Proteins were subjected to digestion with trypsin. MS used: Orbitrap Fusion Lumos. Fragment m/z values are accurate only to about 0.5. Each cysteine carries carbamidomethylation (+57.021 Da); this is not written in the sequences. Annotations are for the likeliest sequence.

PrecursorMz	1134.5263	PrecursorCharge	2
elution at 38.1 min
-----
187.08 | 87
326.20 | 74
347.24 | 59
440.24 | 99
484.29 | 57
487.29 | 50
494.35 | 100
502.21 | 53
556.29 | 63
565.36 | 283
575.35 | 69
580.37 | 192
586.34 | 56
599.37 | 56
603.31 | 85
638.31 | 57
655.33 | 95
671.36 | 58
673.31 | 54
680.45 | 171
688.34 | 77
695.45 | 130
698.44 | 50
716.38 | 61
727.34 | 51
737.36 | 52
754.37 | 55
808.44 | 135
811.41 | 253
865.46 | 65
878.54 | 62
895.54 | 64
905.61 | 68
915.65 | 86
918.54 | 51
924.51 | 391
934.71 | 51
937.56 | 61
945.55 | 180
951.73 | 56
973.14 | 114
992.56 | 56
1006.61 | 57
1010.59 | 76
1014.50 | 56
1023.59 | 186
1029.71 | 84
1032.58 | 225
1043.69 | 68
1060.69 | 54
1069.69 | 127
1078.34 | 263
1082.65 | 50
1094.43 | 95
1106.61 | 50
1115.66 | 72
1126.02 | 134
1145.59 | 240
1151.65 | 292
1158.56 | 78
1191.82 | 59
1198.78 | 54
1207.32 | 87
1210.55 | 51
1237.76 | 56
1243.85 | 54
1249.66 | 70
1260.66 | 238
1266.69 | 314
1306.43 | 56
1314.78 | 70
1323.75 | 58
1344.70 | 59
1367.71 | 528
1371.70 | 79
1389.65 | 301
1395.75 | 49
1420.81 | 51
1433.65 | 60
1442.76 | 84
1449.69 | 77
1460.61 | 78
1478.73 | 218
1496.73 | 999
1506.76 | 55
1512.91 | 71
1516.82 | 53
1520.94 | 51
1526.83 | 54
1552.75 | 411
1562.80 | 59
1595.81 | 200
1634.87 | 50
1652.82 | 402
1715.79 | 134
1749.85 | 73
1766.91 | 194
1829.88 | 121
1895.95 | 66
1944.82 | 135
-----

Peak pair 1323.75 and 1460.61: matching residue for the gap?
Difference 136.86, in line with histidine (H) (residue mass 137.06).

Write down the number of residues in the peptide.
It has 18 residues.

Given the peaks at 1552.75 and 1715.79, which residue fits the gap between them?
The match is tyrosine (Y): gap 163.04, residue mass 163.06.

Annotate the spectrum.
580.37 → y4
695.45 → y5 +D
808.44 → y6 +L
945.55 → y7 +H
1032.58 → y8 +S
1145.59 → y9 +L
1260.66 → y10 +D
1389.65 → y11 +E
1552.75 → y12 +Y
1715.79 → y13 +Y
1829.88 → y14 +N
915.65 → y14(2+)
1944.82 → y15 +D
973.14 → y15(2+)
1029.71 → y16(2+) +L
1078.34 → y17(2+) +P
716.38 → b6
1323.75 → b11
1460.61 → b12 +H
1014.50 → y8-18
1371.70 → y11-18
698.44 → b6-18
1106.61 → b9-17
1442.76 → b12-18
688.34 → a6

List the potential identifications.
#1 IPLDNYYEDLSHLDFEER (confidence 99%)

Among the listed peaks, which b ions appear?
b6, b11 and b12.